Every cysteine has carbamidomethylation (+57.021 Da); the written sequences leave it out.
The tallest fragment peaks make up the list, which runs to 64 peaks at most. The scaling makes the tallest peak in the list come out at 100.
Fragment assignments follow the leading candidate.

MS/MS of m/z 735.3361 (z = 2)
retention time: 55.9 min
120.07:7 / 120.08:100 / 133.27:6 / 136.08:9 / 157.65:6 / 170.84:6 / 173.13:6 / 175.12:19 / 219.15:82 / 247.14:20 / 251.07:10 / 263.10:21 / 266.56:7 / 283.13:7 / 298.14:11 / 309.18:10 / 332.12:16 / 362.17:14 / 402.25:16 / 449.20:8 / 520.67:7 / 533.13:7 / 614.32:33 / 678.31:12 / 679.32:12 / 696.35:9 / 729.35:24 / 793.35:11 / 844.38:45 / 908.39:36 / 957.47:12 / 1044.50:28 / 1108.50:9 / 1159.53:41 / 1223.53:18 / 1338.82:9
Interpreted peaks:
175.12,y1 +R
402.25,y3 +NL
678.31,y5 +M(+15.99)E
793.35,y6 +D
908.39,y7 +N(+0.98)
1108.50,y9 +SL
1223.53,y10 +D
247.14,b2 +VF
362.17,b3 +D
449.20,b4 +S
614.32,y5-CH4SO
729.35,y6-CH4SO
844.38,y7-CH4SO
1044.50,y9-CH4SO
1159.53,y10-CH4SO
219.15,a2
263.10,internal-FD
120.08,imm(F)
Suggested sequence: VFDSLN(+0.98)DM(+15.99)ENLR (prob. 99%)
Modified residues: deamidation on N6 and oxidation on M8
Bonds covered: 8 of 11
From protein: Pyruvate carboxylase (PTSG_12562, F2UEH3)

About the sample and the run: For digestion, trypsin was used.